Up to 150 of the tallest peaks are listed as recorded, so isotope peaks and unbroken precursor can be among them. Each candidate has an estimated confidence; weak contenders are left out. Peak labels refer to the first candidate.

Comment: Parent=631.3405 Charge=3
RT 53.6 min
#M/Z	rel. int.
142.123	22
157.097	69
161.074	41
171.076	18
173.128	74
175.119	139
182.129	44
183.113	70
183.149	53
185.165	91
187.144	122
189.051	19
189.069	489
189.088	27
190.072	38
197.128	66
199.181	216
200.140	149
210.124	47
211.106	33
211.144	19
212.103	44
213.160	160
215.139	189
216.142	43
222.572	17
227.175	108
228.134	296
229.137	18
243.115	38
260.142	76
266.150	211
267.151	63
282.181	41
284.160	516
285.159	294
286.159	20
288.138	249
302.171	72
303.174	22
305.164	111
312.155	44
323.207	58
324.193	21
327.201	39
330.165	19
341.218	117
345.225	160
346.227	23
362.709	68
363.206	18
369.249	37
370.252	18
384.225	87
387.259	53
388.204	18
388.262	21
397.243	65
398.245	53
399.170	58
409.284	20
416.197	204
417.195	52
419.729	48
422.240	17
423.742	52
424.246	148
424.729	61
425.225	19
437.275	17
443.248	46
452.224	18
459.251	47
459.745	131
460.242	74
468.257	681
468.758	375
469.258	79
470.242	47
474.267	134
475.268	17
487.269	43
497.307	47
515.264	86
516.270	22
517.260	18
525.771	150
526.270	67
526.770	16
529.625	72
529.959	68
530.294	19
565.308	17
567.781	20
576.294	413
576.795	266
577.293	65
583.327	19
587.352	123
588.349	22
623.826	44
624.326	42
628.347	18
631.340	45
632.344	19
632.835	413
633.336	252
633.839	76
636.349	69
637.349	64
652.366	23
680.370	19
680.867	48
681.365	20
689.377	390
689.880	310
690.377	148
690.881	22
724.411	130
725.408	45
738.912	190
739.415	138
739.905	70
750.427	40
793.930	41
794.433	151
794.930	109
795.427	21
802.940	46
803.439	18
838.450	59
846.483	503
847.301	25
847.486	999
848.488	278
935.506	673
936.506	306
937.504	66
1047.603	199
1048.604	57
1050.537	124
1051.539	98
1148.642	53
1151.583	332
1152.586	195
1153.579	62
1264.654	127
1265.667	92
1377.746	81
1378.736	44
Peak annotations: 175.119 [y1+] | 345.225 [y3+] | 474.267 [y4+] | 587.352 [y5+] | 724.411 [y6+] | 362.709 [y6++] | 838.450 [y7+] | 419.729 [y7++] | 935.506 [y8+] | 468.257 [y8++] | 1050.537 [y9+] | 525.771 [y9++] | 1151.583 [y10+] | 576.294 [y10++] | 1264.654 [y11+] | 1377.746 [y12+] | 689.377 [y12++] | 738.912 [y13++] | 802.940 [y14++] | 189.069 [b2+] | 288.138 [b3+] | 416.197 [b4+] | 515.264 [b5+] | 628.347 [b6+] | 459.251 [y8-H2O++] | 459.745 [y8-NH3++] | 517.260 [y9-NH3++] | 567.781 [y10-NH3++] | 623.826 [y11-H2O++] | 680.370 [y12-H2O++] | 680.867 [y12-NH3++] | 793.930 [y14-H2O++] | 794.433 [y14-NH3++] | 399.170 [b4-NH3+] | 161.074 [a2+] | 260.142 [a3+] | 388.204 [a4+] | 487.269 [a5+] | 631.340 [precursor+++] | 157.097 [int. GV] | 185.165 [int. VL-CO] | 199.181 [int. LI-CO] | 200.140 [int. VQ-CO] | 212.103 [int. PN] | 213.160 [int. VL] | 227.175 [int. LI] | 228.134 [int. VQ] | 312.155 [int. ITD-H2O] | 327.201 [int. VQV] | 330.165 [int. ITD] | 341.218 [int. QVL] | 384.225 [int. GVQV] | 443.248 [int. LITD] | 190.072 [b2+ isotope] | 229.137 [int. VQ isotope] | 346.227 [y3+ isotope] | 460.242 [y8-NH3++ isotope] | 468.758 [y8++ isotope] | 469.258 [y8++ 2nd isotope] | 475.268 [y4+ isotope] | 516.270 [b5+ isotope] | 526.270 [y9++ isotope] | 526.770 [y9++ 2nd isotope] | 576.795 [y10++ isotope] | 577.293 [y10++ 2nd isotope] | 588.349 [y5+ isotope] | 624.326 [y11-H2O++ isotope] | 681.365 [y12-NH3++ isotope] | 689.880 [y12++ isotope] | 690.377 [y12++ 2nd isotope] | 690.881 [y12++ 3rd isotope] | 725.408 [y6+ isotope] | 739.415 [y13++ isotope] | 794.930 [y14-NH3++ isotope] | 795.427 [y14-NH3++ 2nd isotope] | 803.439 [y14++ isotope] | 936.506 [y8+ isotope] | 937.504 [y8+ 2nd isotope] | 1051.539 [y9+ isotope] | 1152.586 [y10+ isotope] | 1153.579 [y10+ 2nd isotope] | 1265.667 [y11+ isotope]
Match: MGVQVLITDPNHLEGIR (prob. 99%)
Mods: none
Molecular formula: C82H138N24O25S
Intensity explained: 61%
Bonds covered: 14 of 16
From protein: T-complex protein 1 subunit alpha (PSYICH_LOCUS13950, A0A9P0D6S4)
Location: 251-267
Protein's organism: Psylliodes chrysocephalus
Observed mass: 1891.000 Da
Residues the ladder does not order: M1-G2, G15-I16
Probable second peptide in the scan: ITSIPIALYGGR, charge 2, m/z 630.87; its peaks: 215.139 [b2+] | 302.171 [b3+] | 452.224 [y4+] | 565.308 [y5+] | 636.349 [y6+] | 846.483 [y8+]

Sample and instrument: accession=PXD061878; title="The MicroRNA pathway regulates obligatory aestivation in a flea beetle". The analysed material came from Psylliodes chrysocephalus. Sample details: material: whole body, adult females (pool of 4). The proteins underwent trypsin digestion. Peptides were fragmented with HCD and the spectra were recorded on Q Exactive.